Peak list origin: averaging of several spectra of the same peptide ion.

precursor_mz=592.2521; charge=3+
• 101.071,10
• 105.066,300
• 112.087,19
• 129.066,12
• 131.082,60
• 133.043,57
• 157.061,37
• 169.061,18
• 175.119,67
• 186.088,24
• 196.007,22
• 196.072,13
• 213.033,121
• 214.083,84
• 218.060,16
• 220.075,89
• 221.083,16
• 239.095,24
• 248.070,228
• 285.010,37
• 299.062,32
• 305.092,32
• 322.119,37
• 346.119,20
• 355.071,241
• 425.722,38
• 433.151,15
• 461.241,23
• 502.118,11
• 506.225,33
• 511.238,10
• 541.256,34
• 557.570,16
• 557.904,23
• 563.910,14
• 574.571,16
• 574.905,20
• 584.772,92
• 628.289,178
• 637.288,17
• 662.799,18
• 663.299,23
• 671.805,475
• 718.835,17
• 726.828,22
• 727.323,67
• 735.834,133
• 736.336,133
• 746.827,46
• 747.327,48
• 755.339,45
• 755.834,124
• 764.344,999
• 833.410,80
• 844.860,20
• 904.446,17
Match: SC[+57.0215]GQSSSC[+57.0215]APVYC[+57.0215]RR
Chance of being right: 0.99
Close rivals: none in contention
Cleavages seen: 9 of 14
Peak identities:
* 175.119 = y1
* 425.722 = y6(2+)
* 461.241 = y7(2+)
* 541.256 = y8(2+)
* 584.772 = y9(2+)
* 628.289 = y10(2+)
* 671.805 = y11(2+)
* 735.834 = y12(2+)
* 764.344 = y13(2+)
* 248.070 = b2
* 305.092 = b3
* 433.151 = b4
* 637.288 = y4-17
* 833.410 = y6-17
* 904.446 = y7-17
* 662.799 = y11-18(2+)
* 726.828 = y12-18(2+)
* 727.323 = y12-17(2+)
* 755.339 = y13-18(2+)
* 755.834 = y13-17(2+)
* 220.075 = a2
* 186.088 = internal-GQ
* 218.060 = internal-C[+57.0215]G
* 346.119 = internal-C[+57.0215]GQ
* 101.071 = imm. Q
* 112.087 = imm. R-17
* 133.043 = imm. C(cam)
* 221.083 = a2+i
* 663.299 = y11-18(2+)+i
* 736.336 = y12(2+)+i

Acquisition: The sample is from Homo sapiens. Fragmentation method: HCD.